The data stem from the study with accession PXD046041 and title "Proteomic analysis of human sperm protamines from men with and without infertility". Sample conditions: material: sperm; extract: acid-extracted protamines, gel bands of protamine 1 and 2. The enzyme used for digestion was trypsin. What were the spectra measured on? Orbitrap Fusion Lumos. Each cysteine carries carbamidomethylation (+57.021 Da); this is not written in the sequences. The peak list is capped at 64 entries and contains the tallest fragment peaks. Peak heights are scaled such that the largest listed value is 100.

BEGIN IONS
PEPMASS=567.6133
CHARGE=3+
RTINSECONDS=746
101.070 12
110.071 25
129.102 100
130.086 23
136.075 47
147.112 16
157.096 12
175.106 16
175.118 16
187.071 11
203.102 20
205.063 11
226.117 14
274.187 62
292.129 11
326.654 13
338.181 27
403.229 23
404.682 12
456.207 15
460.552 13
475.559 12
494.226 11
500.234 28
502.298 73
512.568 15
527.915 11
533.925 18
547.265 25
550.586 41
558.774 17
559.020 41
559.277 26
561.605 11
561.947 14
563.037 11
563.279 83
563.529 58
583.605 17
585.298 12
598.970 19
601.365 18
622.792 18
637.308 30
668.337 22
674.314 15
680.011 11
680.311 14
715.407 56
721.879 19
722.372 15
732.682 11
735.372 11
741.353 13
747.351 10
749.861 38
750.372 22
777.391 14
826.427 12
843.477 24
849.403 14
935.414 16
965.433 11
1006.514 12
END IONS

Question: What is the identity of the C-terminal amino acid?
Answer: The residue is lysine (K).

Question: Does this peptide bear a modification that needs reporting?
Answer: None.

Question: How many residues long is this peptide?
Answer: Residues: 13.

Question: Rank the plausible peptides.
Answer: TTYNKKYQYYSNK
Posterior probability: 99%

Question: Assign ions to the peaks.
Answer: {"147.112": "y_1 +K", "674.314": "y_5", "965.433": "y_7 +YQ", "547.265": "y_8^2 +K", "668.337": "y_10^2 +NK", "749.861": "y_11^2 +Y", "533.925": "y_12^3 +T", "203.102": "b_2 +TT", "129.102": "y_1-H2O", "130.086": "y_1-NH3", "494.226": "y_4-NH3", "741.353": "y_11-NH3^2", "175.106": "a_2", "561.605": "prec-H2O^3", "101.070": "Q immonium", "136.075": "Y immonium"}